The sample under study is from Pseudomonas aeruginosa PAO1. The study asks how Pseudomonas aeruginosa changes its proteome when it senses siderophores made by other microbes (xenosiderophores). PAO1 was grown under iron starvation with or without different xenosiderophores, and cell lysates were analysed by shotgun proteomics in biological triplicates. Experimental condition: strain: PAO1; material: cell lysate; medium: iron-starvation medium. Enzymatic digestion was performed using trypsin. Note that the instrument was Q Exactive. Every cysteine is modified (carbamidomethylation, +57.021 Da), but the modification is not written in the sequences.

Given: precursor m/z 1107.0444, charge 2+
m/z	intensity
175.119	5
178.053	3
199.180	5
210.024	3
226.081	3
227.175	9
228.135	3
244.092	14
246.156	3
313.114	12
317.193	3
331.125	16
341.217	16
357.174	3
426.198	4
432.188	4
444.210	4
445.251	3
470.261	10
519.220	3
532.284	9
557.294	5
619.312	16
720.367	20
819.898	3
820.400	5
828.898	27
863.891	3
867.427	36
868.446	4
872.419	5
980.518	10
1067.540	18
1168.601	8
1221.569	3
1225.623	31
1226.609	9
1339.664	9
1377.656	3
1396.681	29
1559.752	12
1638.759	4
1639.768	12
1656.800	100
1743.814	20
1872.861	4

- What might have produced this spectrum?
  LINESPYGNGTSIFTSSGAAAR [0.99]

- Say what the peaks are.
  175.119 y1 +R; 246.156 y2 +A; 317.193 y3 +A; 445.251 y5 +GA; 532.284 y6 +S; 619.312 y7 +S; 720.367 y8 +T; 867.427 y9 +F; 980.518 y10 +I; 1067.540 y11 +S; 1168.601 y12 +T; 1225.623 y13 +G; 1339.664 y14 +N; 1396.681 y15 +G; 1559.752 y16 +Y; 1656.800 y17 +P; 828.898 y17^2; 1743.814 y18 +S; 872.419 y18^2; 1872.861 y19 +E; 227.175 b2 +LI; 341.217 b3 +N; 470.261 b4 +E; 557.294 b5 +S; 1638.759 y17-18; 1639.768 y17-17; 819.898 y17-18^2; 820.400 y17-17^2; 863.891 y18-17^2; 199.180 a2; 226.081 internal NE-18; 228.135 internal IN; 244.092 internal NE; 313.114 internal NES-18; 331.125 internal NES; 357.174 internal INE; 432.188 internal PYGN; 444.210 internal INES

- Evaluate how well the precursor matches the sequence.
  The calculated m/z is 1107.0453, so the error is -0.8 ppm.

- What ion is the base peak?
  The annotation at m/z 1656.800 is y17, which stands for the last 17 residues (PYGNGTSIFTSSGAAAR), charge 1+.

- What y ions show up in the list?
  y1, y2, y3, y5, y6, y7, y8, y9, y10, y11, y12, y13, y14, y15, y16, y17, y18 and y19.